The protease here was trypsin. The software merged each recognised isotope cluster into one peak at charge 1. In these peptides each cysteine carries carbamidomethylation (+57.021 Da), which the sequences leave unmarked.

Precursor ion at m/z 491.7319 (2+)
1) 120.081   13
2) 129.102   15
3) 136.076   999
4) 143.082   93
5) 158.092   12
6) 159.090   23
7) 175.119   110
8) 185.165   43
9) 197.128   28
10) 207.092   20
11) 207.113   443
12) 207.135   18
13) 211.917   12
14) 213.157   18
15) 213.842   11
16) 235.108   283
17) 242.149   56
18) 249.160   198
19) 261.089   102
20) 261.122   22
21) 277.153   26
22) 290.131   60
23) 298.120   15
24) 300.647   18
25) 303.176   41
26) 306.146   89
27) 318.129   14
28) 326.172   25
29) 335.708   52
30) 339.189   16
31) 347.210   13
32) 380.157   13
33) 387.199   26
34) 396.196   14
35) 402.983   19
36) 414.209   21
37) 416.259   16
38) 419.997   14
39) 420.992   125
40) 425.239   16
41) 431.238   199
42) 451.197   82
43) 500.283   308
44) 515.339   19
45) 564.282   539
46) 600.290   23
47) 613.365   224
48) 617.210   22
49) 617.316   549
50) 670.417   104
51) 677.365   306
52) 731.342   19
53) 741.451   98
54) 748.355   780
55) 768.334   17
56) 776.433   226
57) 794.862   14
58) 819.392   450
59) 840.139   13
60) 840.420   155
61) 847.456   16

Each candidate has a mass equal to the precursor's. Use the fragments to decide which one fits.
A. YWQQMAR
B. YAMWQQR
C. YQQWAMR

Option B: YAMWQQR.

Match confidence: very high, 99%
Fragment matches:
- y1, 175.119
- y2, 303.176
- y3, 431.238
- y4, 617.316
- y5, 748.355
- y6, 819.392
- b2, 235.108
- y1-NH3, 158.092
- y3-NH3, 414.209
- y4-NH3, 600.290
- y4-NH3++, 300.647
- a2, 207.113
- internal MW-CO, 290.131
- internal MW, 318.129
- immonium Y, 136.076
- immonium W, 159.090